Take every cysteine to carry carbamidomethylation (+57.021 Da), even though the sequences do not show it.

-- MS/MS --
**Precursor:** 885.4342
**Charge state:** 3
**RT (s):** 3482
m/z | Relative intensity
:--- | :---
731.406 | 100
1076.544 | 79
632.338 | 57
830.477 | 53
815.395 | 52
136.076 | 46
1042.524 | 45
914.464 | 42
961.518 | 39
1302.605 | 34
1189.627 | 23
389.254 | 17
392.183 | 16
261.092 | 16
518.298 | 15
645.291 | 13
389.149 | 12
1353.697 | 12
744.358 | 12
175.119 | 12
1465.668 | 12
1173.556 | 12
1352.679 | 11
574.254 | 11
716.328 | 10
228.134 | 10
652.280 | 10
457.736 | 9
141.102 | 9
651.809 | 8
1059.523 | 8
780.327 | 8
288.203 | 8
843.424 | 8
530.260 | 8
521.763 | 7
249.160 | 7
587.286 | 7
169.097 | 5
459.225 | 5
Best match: APPTYDAVVQMEYLDMVVNETLR
ID confidence: 98%
Mods: none
Monoisotopic mass: 2653.2768 Da
Explained intensity: 90%
Observed mass: 2653.281 Da
Order not shown by the fragments: A1-P2, P3-Y5
Fragment assignments:
* 175.119 = y1 +R
* 288.203 = y2 +L
* 389.254 = y3 +T
* 518.298 = y4 +E
* 632.338 = y5 +N
* 731.406 = y6 +V
* 830.477 = y7 +V
* 961.518 = y8 +M
* 1076.544 = y9 +D
* 1189.627 = y10 +L
* 1352.679 = y11 +Y
* 169.097 = b2 +AP
* 530.260 = b5 +PTY
* 645.291 = b6 +D
* 716.328 = b7 +A
* 815.395 = b8 +V
* 914.464 = b9 +V
* 1042.524 = b10 +Q
* 1173.556 = b11 +M
* 1302.605 = b12 +E
* 1465.668 = b13 +Y
* 1059.523 = y9-NH3
* 141.102 = a2
* 228.134 = internal VQ
* 261.092 = internal ME
* 389.149 = internal QME
* 392.183 = internal YLD
* 459.225 = internal PPTY
* 574.254 = internal PPTYD
* 136.076 = immonium Y

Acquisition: The sample material stems from Homo sapiens. Proteolysis: trypsin. Note that fragmentation was by HCD.